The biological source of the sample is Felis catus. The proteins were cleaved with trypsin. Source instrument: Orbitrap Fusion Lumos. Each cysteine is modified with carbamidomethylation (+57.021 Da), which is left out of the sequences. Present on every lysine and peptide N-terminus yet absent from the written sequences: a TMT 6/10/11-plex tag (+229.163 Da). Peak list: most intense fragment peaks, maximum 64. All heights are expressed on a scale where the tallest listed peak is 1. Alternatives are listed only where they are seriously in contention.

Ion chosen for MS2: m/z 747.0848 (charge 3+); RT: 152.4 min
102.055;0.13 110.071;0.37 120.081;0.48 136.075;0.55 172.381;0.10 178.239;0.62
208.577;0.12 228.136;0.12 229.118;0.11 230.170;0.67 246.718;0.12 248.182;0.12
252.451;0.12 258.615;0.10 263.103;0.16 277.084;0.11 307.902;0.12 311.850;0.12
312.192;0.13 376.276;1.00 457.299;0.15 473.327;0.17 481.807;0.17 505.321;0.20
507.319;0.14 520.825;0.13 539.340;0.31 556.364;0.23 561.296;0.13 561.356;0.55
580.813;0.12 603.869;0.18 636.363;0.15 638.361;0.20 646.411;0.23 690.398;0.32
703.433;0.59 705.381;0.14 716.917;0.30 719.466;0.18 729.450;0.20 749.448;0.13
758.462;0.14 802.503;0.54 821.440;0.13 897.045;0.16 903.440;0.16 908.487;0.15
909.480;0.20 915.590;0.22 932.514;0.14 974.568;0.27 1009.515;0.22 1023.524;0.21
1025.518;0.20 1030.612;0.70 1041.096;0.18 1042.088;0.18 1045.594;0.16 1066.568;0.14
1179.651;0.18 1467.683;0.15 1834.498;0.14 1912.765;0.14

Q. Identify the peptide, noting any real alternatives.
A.
* NLVFVIDISTSMEGQK, 99%

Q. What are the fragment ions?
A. immonium E 102.06, immonium F 120.08, tag ion 230.17, y1+ 376.28, b2+ 457.30, b3-NH3+ 539.34, b3+ 556.36, y3+ 561.36, y4+ 690.40, b4+ 703.43, b5+ 802.50, y5+ 821.44, b6+ 915.59, y7+ 1009.52, b7+ 1030.61

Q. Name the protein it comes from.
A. Inter-alpha-trypsin inhibitor heavy chain H1 (ITIH1, A0ABI8AD18), residues 291 to 306.